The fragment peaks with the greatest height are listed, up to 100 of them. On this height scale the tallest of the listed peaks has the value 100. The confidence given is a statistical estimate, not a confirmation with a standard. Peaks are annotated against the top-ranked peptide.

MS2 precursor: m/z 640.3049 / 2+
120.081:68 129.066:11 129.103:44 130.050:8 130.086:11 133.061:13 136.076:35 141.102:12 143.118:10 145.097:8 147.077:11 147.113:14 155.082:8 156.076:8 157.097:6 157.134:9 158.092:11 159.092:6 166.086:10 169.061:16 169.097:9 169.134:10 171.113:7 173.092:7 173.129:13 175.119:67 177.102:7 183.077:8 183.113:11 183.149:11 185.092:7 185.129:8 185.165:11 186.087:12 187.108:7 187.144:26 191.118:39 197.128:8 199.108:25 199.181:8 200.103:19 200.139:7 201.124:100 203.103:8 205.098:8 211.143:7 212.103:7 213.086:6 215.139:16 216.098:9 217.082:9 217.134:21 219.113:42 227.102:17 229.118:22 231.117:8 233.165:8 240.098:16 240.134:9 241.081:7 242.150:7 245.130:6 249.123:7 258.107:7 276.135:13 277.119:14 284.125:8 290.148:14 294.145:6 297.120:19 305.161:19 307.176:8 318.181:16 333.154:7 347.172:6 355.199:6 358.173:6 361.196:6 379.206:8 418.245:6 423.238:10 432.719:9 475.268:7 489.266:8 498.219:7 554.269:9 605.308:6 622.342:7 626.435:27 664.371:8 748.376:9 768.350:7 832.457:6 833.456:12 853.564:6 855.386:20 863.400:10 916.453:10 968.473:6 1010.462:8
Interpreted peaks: 120.081 = F immonium; 129.066 = y(1)-H2O; 130.050 = y(1)-NH3; 145.097 = a(2); 147.077 = y(1); 155.082 = b(2)-H2O; 173.092 = b(2); 242.150 = a(3); 358.173 = y(3); 554.269 = y(9)^2; 748.376 = y(6); 863.400 = y(7); 1010.462 = y(8)
Proposed peptide: TAPFDSRFPNQ, probability 0.55 or none of these, probability 0.45

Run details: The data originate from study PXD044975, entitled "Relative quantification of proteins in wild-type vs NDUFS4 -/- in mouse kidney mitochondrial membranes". The material is from Mus musculus. Sample conditions: material: kidney mitochondrial membranes; genotype: Ndufs4 knockout (-/-); health: Leigh syndrome model; time: age 4-5 weeks. enzyme=trypsin. The spectra come from Q Exactive HF, and fragmentation was by HCD.